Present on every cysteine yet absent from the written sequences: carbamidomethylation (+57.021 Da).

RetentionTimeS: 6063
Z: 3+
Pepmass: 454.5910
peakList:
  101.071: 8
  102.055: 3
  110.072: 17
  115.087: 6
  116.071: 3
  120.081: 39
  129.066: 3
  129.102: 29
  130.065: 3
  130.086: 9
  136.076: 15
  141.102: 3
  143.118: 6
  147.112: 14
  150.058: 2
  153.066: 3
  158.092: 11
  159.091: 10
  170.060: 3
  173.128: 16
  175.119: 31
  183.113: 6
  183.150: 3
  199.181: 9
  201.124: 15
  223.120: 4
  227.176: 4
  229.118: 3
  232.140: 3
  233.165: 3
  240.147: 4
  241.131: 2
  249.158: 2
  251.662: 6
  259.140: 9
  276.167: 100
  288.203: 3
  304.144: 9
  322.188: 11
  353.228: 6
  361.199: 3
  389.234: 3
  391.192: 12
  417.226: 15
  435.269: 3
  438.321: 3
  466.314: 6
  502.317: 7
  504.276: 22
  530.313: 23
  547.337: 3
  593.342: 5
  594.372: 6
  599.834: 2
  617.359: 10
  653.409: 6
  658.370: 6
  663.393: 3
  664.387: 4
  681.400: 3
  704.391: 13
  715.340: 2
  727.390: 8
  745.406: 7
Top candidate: M(+15.99)RLLQSLLDTR
Confidence in the match: 99%
Could also be: none
Mods: oxidation on M1
Molecular formula: C57H104N18O18S
Mass error: +1.1 ppm
Measured neutral mass: 1360.751 Da
Order not shown by the fragments: M1-R2
Annotation:
Q immonium: 101.071
y1-NH3: 158.092
int. SL-CO: 173.128
y1: 175.119
int. SL-H2O: 183.113
int. LL-CO: 199.181
int. SL: 201.124
int. LL: 227.176
int. LD: 229.118
b2-CH4SO: 240.147
y2-NH3: 259.140
y2: 276.167
b2: 304.144
b3-CH4SO: 353.228
a3: 389.234
y3: 391.192
b3: 417.226
b4-CH4SO: 466.314
a4: 502.317
y4: 504.276
b4: 530.313
b5-CH4SO: 594.372
y5: 617.359
b5: 658.370
b6-CH4SO: 681.400
y6: 704.391
b6-H2O: 727.390
b6: 745.406

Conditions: Origin (species): Homo sapiens. Sample conditions: material: primary fibroblasts; treatment: untreated control; extract: cytoplasmic fraction; method: LC-MS/MS data-dependent, Q Exactive, label-free. Peptides were produced with trypsin as the protease. Fragmentation | HCD.